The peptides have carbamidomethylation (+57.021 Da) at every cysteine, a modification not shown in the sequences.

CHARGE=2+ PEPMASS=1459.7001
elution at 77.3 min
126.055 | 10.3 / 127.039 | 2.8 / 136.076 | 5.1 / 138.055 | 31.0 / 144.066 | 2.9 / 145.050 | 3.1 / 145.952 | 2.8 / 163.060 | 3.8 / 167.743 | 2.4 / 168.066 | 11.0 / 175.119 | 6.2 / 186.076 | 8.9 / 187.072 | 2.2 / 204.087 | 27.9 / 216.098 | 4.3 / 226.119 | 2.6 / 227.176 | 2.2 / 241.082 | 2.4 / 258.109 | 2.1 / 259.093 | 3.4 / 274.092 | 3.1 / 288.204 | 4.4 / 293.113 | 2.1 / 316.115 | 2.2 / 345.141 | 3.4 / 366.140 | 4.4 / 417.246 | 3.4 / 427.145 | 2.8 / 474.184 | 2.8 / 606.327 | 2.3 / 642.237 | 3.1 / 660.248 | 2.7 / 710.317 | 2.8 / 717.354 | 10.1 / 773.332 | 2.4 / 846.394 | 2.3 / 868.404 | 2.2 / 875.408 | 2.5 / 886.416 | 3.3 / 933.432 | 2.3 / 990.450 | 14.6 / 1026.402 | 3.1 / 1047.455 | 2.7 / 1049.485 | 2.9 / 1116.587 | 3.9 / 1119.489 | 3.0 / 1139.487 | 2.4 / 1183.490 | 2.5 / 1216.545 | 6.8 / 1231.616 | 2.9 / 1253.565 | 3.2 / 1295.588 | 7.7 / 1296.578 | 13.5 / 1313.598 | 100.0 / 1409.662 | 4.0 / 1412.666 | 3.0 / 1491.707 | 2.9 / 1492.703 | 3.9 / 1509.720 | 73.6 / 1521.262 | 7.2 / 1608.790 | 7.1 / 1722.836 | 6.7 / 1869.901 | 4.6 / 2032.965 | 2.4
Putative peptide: LLSQEEGEYFNVPVPPEGSEGNEELR [high]
Modifications: none
Molecular formula: C127H192N32O47
Theoretical neutral mass: 2917.3618 Da
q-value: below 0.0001
Precursor neutral mass: 2917.386 Da
Labelled peaks: 136.076: immonium Y, 175.119: y1, 187.072: int EG, 216.098: int SQ, 227.176: b2, 241.082: int EE-H2O, 258.109: int QE, 259.093: int EE, 288.204: y2, 293.113: int EY, 316.115: int EEG, 345.141: int SQE, 417.246: y3, 474.184: int SQEE, 717.354: y6, 846.394: y7, 868.404: b8-H2O, 886.416: b8, 933.432: y8, 990.450: y9, 1049.485: b9, 1119.489: y10, 1216.545: y11, 1295.588: y12-H2O, 1296.578: y12-NH3, 1313.598: y12, 1409.662: b12, 1412.666: y13, 1491.707: y14-H2O, 1492.703: y14-NH3, 1509.720: y14, 1608.790: y15, 1722.836: y16, 1869.901: y17, 2032.965: y18

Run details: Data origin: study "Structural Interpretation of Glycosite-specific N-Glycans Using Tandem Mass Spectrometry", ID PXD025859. Recorded for this sample: organism: Mus musculus; material: brain; treatment: untreated; extract: MAX glycopeptide enrichment. The proteins underwent trypsin digestion. How were the spectra acquired? On Orbitrap Fusion Lumos, using HCD.